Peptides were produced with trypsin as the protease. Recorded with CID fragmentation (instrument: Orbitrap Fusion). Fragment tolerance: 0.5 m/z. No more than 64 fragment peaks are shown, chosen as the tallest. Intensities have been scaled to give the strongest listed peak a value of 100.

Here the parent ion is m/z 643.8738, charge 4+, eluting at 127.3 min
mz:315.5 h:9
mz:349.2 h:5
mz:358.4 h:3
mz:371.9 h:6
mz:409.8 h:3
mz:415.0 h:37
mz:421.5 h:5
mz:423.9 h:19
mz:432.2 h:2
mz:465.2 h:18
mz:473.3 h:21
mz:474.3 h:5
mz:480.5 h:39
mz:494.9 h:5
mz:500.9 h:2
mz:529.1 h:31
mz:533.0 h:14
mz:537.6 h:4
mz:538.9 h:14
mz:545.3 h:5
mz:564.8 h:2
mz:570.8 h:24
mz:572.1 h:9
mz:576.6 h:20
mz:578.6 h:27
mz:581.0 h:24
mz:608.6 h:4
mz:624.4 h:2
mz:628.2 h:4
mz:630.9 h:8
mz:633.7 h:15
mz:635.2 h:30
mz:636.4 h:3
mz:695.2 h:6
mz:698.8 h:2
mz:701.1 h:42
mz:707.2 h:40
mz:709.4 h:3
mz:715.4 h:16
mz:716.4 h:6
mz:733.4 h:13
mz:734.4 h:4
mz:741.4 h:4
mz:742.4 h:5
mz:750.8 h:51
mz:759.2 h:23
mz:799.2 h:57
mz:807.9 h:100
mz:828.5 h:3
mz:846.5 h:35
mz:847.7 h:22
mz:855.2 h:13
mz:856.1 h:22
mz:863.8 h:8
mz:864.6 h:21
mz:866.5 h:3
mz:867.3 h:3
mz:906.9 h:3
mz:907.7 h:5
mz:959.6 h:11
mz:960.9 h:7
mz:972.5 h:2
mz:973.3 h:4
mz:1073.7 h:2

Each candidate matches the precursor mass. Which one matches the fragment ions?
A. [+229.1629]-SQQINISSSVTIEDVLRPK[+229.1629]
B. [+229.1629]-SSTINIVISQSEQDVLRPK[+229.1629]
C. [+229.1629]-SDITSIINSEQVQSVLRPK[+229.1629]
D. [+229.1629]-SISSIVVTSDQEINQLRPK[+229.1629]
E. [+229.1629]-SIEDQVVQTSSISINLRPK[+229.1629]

C, i.e. [+229.1629]-SDITSIINSEQVQSVLRPK[+229.1629]. In terms of matched b and y ions, the counts are 5 for A, 7 for B, 21 for C, 6 for D and 8 for E.

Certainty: 99%
Assignments: 473.3 (y2) | 315.5 (y3^2) | 742.4 (y4) | 529.1 (y7^2) | 578.6 (y8^2) | 707.2 (y10^2) | 750.8 (y11^2) | 807.9 (y12^2) | 538.9 (y12^3) | 576.6 (y13^3) | 432.2 (b2) | 545.3 (b3) | 733.4 (b5) | 846.5 (b6) | 423.9 (b6^2) | 959.6 (b7) | 480.5 (b7^2) | 1073.7 (b8) | 581.0 (b9^2) | 709.4 (b11^2) | 759.2 (b12^2) | 866.5 (b14^2) | 972.5 (b16^2) | 855.2 (y13-H2O^2) | 715.4 (b5-H2O) | 828.5 (b6-H2O) | 572.1 (b9-H2O^2) | 474.3 (y2+i) | 716.4 (b5-H2O+i) | 734.4 (b5+i)